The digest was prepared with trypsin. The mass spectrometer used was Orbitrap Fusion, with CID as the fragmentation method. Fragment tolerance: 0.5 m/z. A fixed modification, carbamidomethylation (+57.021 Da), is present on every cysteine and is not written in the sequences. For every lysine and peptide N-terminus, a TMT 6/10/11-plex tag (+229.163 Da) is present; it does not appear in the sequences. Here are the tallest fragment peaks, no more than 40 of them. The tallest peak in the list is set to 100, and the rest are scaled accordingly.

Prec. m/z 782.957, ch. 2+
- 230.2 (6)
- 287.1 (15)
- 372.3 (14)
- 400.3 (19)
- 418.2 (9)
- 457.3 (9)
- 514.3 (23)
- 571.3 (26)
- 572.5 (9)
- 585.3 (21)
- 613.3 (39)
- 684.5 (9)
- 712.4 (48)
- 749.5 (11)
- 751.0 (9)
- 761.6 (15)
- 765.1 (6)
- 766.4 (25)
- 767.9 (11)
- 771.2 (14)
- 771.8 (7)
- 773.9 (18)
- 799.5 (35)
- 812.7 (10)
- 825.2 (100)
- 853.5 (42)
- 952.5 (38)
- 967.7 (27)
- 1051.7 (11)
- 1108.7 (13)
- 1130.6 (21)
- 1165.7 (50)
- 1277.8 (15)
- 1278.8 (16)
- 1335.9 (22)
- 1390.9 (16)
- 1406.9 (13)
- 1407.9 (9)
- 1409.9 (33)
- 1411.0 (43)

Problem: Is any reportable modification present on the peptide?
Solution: No, there is none to report.

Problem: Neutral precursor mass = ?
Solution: Evaluating 2 × (m/z − 1.00728) gives 1563.899 Da.

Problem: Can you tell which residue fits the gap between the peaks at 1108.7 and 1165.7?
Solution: Measured gap 57.0 versus residue mass 57.0: a match to glycine (G).

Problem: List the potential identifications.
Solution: GLGGVVSPAYFLR
Conf.: almost certain, 99%
Other contenders: -

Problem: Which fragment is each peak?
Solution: 287.1 b1, 372.3 a2, 400.3 b2, 418.2 y3-NH3 or y7-H2O 2+, 457.3 b3, 514.3 b4, 585.3 a5, 613.3 b5, 684.5 a6, 712.4 b6, 749.5 y6-NH3, 766.4 y6, 773.9 prec-H2O 2+, 799.5 b7, 853.5 y7, 952.5 y8, 967.7 b9, 1051.7 y9, 1108.7 y10, 1130.6 b10, 1165.7 y11, 1277.8 b11, 1278.8 y12, 1390.9 b12